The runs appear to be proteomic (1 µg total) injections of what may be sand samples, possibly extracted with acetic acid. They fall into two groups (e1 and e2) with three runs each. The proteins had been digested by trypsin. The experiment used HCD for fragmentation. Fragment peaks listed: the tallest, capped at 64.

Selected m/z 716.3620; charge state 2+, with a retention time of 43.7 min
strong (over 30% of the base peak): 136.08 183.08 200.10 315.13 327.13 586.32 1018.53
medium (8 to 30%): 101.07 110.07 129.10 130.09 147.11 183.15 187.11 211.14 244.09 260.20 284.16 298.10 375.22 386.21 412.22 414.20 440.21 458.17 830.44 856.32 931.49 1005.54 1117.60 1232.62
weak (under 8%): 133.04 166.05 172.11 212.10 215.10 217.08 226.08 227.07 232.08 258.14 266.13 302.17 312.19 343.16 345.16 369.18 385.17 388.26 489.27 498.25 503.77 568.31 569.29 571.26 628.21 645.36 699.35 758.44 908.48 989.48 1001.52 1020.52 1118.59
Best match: AQDVSTLMPNDLK
Reliability: almost certain, 99%
Formula: C60H102N16O22S
Calculated mass: 1430.7075 Da
Error: +1.3 ppm
Bond coverage: 10 of 12
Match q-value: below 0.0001
Fragment ions:
mz,ion
101.07,immonium Q
129.10,y1-H2O
130.09,y1-NH3
147.11,y1
172.11,a2
183.08,b2-NH3
187.11,int(VS)
200.10,b2
212.10,int(PN)
215.10,int(DV)
244.09,int(QD)
260.20,y2
284.16,int(STL-H2O)
298.10,b3-NH3
302.17,int(STL)
315.13,b3
327.13,int(PND)
343.16,int(QDV)
375.22,y3
386.21,a4
414.20,b4
440.21,int(PNDL)
458.17,int(MPND)
489.27,y4
568.31,y5-H2O
569.29,y5-NH3
586.32,y5
699.35,y6-H2O
830.44,y7
931.49,y8
1018.53,y9
1117.60,y10
1232.62,y11